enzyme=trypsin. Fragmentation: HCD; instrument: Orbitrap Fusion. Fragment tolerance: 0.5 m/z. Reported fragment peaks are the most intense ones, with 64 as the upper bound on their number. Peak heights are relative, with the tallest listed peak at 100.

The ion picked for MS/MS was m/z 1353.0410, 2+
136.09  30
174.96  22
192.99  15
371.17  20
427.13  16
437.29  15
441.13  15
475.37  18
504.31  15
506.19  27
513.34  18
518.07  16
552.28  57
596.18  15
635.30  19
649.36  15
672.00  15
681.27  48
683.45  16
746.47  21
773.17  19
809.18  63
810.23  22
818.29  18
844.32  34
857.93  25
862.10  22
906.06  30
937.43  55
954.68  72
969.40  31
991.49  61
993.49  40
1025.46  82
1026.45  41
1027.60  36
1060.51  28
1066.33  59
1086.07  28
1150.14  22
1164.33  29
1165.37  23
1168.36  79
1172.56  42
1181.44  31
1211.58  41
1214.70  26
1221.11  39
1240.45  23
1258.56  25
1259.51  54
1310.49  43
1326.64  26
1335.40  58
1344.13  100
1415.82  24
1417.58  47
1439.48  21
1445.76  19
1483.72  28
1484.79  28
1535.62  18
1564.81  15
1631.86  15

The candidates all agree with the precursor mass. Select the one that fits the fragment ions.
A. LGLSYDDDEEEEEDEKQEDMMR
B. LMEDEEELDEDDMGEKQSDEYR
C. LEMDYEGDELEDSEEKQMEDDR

(A)
Looking at matched b and y ions, we get 15 for A, 2 for B and 4 for C.

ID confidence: 0.99
Fragment assignments: 1344.13 = parent-H2O 2+ | 1168.36 = y18 2+ | 809.18 = y6 | 1066.33 = y8 | 552.28 = y4 | 937.43 = y7 | 681.27 = y5 | 1310.49 = y10 | 1211.58 = y19 2+ | 1181.44 = y9 | 136.09 = immonium Y | 1164.33 = y9-NH3 | 506.19 = a5 | 1165.37 = y9-NH3 M+1 | 174.96 = y1 | 810.23 = y6 M+1 | 1439.48 = y11 | 371.17 = b4 | 437.29 = y3 | 649.36 = b6